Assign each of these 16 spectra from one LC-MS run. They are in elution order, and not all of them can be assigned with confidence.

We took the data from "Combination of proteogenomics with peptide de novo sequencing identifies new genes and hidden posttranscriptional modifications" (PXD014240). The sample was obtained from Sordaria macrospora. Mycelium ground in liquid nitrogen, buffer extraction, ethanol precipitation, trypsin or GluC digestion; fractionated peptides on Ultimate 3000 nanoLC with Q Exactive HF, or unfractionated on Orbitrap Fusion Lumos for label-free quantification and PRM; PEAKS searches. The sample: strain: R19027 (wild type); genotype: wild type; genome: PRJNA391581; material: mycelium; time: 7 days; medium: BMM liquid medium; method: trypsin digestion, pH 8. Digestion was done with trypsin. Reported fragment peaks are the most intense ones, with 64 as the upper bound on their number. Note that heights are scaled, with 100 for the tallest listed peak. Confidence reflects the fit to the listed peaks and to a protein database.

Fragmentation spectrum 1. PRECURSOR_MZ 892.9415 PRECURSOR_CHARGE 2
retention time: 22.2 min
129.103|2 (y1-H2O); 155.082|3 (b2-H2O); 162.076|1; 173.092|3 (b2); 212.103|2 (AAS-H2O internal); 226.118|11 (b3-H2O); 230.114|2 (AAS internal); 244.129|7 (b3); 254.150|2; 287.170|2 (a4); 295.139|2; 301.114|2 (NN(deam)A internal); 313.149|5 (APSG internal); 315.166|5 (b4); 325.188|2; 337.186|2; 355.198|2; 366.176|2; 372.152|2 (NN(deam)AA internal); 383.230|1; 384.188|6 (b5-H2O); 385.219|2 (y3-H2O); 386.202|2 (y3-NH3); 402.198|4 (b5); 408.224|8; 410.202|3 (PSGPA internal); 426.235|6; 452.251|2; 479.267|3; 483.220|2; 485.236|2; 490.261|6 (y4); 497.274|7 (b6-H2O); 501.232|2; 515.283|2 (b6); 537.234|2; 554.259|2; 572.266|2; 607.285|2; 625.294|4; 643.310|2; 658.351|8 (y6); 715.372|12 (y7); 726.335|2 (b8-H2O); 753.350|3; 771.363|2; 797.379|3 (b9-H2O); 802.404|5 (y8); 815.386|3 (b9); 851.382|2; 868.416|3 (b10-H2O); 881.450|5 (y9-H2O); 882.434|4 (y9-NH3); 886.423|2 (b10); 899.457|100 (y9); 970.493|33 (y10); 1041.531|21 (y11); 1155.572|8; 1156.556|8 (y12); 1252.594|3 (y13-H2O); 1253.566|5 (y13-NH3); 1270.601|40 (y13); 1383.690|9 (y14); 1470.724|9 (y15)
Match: ATAASLNN(deam)AAPSGPASQQK
ID confidence: 0.65
Other possibilities: ATAASLN(deam)NAAPSGPASQQK [0.35]
The site of the modification is ambiguous.

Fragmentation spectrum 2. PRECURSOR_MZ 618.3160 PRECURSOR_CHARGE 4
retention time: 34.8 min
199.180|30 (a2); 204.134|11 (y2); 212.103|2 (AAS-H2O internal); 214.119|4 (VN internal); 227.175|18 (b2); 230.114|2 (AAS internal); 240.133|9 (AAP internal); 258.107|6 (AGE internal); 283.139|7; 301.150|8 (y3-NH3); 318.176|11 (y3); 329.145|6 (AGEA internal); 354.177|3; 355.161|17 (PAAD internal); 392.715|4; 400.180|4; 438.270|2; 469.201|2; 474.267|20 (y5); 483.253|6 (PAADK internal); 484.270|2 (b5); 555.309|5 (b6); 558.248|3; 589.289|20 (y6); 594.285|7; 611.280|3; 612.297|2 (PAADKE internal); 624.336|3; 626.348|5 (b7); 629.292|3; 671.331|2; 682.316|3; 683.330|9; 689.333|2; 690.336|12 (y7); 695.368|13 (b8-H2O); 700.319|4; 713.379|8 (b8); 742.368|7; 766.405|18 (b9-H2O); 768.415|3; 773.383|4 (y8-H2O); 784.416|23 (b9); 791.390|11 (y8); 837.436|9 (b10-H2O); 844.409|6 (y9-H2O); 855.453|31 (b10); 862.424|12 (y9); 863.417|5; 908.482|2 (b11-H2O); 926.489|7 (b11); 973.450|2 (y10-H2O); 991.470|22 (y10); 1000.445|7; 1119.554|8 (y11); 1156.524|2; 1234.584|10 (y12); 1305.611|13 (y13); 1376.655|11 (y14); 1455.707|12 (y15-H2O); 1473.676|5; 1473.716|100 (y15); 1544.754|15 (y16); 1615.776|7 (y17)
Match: LLAGEAASAAAAPAADKEATTN(deam)GVNGK
ID confidence: 0.99

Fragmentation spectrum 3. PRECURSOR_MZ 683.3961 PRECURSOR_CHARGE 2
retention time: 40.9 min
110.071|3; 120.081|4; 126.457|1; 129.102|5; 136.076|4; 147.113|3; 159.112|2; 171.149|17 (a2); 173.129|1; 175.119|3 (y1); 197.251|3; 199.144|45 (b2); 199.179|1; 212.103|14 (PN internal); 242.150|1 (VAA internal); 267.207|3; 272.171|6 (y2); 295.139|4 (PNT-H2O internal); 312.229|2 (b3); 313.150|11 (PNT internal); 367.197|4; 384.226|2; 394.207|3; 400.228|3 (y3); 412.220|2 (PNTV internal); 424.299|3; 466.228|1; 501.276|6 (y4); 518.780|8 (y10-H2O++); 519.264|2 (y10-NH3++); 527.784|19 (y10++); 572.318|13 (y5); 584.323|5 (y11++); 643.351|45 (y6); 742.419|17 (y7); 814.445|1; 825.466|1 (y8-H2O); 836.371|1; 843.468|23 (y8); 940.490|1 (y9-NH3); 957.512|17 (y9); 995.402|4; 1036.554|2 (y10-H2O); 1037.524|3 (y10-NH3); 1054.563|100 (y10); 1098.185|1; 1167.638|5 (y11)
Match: VVIPNTVAATQPR
ID confidence: 0.99

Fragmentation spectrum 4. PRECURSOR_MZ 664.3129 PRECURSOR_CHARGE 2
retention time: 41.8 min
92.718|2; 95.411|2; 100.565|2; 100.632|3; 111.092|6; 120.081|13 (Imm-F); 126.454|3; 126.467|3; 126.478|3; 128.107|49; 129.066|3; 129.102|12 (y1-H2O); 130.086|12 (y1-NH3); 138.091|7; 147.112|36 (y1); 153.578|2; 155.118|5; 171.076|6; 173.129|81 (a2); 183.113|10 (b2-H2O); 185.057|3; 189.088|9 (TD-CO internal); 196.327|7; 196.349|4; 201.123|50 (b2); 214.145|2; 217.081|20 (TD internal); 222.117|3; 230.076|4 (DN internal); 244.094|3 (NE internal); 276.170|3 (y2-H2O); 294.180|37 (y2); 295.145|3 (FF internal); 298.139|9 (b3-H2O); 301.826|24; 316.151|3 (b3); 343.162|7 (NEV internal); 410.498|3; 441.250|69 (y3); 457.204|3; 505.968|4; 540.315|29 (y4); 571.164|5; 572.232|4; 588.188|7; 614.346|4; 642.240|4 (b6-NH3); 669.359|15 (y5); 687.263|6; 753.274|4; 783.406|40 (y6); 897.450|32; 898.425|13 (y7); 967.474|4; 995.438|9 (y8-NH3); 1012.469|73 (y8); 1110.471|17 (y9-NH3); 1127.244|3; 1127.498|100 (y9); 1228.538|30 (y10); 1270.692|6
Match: VTDNN(deam)NEVFFK
ID confidence: 0.85
Other possibilities: VTDN(deam)NNEVFFK [0.10]
The site of the modification is ambiguous.

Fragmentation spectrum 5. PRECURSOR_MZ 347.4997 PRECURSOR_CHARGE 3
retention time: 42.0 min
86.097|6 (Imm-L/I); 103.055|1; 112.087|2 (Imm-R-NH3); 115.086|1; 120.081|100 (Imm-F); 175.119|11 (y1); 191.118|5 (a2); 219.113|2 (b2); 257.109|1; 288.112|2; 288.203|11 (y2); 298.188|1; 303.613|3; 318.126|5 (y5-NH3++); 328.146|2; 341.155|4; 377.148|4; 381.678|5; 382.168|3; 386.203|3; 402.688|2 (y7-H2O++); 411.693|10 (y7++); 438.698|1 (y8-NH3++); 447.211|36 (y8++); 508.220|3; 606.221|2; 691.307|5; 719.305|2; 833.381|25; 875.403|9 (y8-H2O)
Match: FAGLNPDIR with a calcium ion in place of two protons (+37.947 Da); the site is not settled
ID confidence: 0.85

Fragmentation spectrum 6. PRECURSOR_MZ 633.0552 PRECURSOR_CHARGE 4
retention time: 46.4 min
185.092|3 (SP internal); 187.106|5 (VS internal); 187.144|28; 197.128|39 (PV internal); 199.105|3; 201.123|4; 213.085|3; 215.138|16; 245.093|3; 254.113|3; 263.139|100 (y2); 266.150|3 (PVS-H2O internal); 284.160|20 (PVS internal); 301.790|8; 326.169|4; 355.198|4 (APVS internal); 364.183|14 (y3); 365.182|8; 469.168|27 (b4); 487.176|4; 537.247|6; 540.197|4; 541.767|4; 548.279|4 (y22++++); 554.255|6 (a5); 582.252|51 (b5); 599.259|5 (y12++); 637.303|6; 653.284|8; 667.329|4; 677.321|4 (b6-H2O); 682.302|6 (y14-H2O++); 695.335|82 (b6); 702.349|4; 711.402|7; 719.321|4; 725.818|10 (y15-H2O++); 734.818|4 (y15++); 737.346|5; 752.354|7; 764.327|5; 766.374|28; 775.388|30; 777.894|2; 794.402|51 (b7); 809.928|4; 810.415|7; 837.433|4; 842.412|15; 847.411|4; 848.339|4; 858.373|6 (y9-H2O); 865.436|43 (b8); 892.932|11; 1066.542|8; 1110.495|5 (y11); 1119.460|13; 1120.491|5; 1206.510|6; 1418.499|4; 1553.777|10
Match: SDHELLVAPVSPSSPHSSSGGHTPF
ID confidence: 0.90

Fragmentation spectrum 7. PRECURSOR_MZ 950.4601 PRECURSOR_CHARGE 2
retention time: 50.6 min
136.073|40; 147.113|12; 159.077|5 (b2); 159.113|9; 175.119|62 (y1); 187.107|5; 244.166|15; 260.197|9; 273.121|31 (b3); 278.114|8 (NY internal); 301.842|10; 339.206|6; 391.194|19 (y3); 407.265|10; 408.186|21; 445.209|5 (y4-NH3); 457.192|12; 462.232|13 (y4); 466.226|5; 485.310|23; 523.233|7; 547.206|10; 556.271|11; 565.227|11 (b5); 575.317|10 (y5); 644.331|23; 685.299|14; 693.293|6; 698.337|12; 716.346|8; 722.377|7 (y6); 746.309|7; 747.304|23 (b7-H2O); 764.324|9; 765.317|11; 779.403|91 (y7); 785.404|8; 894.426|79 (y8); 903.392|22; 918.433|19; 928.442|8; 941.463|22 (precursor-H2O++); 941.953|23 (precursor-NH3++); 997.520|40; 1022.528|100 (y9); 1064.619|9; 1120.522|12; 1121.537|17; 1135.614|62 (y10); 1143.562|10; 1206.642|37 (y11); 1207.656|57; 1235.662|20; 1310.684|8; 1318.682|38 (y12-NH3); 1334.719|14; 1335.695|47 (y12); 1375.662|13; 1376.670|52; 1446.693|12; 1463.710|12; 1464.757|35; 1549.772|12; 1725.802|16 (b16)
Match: TGNYEQ(deam)ALKDGFLATDR
ID confidence: 0.70
Other possibilities: TGNYEQALKDGFLATDR as its M+1 isotope [0.30]
A deamidated peptide is hard to tell from a heavier isotope of the unmodified one.

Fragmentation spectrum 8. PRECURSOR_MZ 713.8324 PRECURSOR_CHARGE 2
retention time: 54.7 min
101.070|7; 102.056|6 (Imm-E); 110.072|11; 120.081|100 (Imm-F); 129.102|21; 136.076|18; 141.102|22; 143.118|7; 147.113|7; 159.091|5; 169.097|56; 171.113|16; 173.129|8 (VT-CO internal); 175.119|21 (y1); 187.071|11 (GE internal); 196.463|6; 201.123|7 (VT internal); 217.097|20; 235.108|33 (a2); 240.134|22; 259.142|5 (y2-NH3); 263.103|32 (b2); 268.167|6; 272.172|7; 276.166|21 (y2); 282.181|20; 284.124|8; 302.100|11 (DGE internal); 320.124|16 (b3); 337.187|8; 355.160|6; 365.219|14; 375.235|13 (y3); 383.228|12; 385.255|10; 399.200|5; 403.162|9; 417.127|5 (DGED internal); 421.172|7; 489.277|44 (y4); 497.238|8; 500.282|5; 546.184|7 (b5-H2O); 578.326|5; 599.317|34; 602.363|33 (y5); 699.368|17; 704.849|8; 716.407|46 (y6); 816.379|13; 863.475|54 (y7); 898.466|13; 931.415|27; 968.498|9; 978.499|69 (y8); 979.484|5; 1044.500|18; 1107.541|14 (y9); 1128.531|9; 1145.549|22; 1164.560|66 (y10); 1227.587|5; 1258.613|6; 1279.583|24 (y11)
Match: FDGEDFNINVTR
ID confidence: 0.99

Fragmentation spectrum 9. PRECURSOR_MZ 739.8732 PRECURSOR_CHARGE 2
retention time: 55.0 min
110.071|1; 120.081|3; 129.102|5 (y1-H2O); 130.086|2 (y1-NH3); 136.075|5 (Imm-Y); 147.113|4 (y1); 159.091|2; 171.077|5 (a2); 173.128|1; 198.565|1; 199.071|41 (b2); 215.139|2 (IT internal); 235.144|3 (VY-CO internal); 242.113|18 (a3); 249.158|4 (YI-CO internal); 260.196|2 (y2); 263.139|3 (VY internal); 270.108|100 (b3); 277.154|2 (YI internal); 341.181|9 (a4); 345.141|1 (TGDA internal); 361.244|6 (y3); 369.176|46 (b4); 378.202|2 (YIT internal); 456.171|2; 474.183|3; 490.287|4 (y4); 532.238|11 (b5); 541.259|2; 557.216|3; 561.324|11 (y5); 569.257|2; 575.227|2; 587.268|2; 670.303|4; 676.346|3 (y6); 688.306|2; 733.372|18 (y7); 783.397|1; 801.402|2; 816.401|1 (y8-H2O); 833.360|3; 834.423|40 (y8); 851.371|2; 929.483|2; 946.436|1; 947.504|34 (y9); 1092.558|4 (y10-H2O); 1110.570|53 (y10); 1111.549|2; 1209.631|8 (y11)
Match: (+26)-DGAVYITGDAETIK
ID confidence: 0.90

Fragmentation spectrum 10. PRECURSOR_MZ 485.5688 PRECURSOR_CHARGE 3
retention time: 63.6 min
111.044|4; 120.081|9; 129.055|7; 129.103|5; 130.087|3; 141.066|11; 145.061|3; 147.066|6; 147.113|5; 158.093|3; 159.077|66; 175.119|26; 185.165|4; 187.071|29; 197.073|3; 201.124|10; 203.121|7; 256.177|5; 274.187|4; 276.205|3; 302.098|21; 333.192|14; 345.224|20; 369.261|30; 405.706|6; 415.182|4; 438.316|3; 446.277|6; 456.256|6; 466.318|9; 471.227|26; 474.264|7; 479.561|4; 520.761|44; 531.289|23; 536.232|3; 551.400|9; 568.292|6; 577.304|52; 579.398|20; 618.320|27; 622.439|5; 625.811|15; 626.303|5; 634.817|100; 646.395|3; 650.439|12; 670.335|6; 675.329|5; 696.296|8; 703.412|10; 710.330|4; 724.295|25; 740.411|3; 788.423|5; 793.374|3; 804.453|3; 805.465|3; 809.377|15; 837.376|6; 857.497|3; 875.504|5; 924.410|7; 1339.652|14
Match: none found

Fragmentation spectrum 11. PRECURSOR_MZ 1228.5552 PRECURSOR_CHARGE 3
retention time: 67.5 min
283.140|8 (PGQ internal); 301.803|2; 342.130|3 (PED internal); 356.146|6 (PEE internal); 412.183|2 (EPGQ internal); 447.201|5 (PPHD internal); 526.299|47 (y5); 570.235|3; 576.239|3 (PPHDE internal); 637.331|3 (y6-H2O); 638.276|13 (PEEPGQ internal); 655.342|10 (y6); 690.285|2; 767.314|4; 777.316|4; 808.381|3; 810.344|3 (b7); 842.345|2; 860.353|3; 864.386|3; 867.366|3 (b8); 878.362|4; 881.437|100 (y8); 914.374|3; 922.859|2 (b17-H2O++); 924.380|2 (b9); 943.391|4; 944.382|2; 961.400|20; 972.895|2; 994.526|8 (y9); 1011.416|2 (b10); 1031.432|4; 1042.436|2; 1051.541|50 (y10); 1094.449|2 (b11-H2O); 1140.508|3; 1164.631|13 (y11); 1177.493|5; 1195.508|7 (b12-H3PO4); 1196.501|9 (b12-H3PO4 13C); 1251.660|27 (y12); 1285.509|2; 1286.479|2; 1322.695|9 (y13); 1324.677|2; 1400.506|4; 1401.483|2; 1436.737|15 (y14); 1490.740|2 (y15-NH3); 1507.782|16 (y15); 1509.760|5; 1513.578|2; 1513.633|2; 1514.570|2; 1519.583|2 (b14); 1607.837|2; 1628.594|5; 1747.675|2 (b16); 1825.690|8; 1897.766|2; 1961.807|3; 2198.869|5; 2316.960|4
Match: YAPPHDEGGSTT(ph)PEDLDNTVANASLGLPEEPGQPK
ID confidence: 0.70
Other possibilities: YAPPHDEGGST(ph)TPEDLDNTVANASLGLPEEPGQPK [0.25]
The site of the modification is ambiguous.

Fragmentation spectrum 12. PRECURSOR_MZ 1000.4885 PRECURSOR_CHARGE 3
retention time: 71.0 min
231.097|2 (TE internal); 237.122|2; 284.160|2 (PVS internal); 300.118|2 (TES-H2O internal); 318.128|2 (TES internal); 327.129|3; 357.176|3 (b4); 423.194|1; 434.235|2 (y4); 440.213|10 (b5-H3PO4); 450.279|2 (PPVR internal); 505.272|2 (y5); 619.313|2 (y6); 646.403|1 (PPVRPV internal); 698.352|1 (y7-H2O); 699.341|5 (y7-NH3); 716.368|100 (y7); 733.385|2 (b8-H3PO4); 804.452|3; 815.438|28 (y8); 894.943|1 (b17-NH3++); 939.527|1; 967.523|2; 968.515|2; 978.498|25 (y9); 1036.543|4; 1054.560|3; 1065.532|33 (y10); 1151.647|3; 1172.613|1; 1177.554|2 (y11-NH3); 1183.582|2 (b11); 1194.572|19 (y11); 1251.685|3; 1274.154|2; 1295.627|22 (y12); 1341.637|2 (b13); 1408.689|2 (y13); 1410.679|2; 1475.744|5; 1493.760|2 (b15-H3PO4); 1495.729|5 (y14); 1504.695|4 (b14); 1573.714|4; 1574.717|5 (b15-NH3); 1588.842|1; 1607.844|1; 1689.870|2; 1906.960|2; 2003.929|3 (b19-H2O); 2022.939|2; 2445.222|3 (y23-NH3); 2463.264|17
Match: LGADT(ph)PPVRPVSAYSLTESYVPNAGTTR
ID confidence: 0.75

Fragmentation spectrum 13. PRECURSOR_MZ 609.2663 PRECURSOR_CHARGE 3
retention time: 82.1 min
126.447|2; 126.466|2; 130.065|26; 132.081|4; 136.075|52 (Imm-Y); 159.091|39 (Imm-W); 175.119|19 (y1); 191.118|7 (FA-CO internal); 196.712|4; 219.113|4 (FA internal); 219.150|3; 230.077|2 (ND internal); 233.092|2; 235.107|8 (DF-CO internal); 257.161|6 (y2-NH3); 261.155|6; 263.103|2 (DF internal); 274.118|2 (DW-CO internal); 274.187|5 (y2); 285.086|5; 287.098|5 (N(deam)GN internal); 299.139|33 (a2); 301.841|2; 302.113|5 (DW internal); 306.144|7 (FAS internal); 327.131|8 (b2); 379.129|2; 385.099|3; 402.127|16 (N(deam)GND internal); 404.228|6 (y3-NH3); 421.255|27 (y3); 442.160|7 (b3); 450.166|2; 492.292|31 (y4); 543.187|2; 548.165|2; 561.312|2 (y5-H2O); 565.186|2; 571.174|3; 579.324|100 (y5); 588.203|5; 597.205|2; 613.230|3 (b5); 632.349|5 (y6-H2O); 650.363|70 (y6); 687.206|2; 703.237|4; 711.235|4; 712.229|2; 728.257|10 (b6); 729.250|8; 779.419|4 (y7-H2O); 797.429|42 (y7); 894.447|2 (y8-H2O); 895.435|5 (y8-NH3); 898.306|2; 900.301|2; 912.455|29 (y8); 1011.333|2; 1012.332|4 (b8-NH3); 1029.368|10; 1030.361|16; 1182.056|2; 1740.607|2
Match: YYN(deam)GNDWDFASAFVR
ID confidence: 0.98

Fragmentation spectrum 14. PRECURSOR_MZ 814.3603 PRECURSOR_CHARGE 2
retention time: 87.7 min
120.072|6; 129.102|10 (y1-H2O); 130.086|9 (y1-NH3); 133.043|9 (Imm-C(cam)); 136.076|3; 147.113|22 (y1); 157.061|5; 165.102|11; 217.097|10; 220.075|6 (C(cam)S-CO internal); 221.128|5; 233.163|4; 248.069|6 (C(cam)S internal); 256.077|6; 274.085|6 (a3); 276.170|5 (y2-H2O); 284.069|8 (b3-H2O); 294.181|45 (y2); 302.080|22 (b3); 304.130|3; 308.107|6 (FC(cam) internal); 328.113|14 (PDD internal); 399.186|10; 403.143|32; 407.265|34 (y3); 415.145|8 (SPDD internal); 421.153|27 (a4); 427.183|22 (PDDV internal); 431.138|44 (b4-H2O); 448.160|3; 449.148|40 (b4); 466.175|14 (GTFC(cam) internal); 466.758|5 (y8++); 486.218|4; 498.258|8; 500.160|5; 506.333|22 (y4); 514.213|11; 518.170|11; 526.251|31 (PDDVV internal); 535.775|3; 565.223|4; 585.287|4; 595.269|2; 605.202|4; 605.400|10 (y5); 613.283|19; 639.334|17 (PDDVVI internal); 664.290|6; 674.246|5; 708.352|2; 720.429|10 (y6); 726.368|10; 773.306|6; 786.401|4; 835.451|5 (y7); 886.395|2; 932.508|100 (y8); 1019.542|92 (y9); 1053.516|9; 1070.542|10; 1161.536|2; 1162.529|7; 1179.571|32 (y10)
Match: C(pyrocam)GTFC(cam)SPDDVVIFK
ID confidence: 0.70

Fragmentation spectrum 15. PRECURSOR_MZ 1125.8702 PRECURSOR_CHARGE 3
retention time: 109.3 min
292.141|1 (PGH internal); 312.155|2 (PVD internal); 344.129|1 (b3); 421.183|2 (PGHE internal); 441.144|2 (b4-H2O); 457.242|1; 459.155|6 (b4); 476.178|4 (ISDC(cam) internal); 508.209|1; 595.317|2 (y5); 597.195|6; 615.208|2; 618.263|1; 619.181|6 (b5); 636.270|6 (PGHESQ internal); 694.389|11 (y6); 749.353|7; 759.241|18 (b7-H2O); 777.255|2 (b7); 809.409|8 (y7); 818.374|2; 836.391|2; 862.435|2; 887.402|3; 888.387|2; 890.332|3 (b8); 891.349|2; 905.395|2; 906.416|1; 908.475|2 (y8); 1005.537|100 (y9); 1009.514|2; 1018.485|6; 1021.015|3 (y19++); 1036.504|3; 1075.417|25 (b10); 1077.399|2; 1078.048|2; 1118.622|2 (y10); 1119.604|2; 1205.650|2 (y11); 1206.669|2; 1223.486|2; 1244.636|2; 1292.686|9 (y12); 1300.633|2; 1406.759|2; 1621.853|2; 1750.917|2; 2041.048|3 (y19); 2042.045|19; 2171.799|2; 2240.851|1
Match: C(pyrocam)ISDC(cam)SAINAFLPGHESQLSSIPVDVSFVSR
ID confidence: 0.70

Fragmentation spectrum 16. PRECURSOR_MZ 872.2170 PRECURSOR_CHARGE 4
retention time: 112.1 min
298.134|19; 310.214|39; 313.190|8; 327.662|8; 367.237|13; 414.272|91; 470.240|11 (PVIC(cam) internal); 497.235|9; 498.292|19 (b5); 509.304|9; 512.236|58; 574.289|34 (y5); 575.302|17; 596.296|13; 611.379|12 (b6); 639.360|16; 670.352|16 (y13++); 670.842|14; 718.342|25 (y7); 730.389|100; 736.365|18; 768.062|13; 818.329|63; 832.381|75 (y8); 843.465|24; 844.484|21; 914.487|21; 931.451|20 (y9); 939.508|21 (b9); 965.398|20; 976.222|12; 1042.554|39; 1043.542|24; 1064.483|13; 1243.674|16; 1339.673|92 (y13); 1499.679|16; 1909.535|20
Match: AELALIAQELPAEVDIPVIC(cam)PPTLVNGSPSQSR as its M+1 isotope
ID confidence: 0.90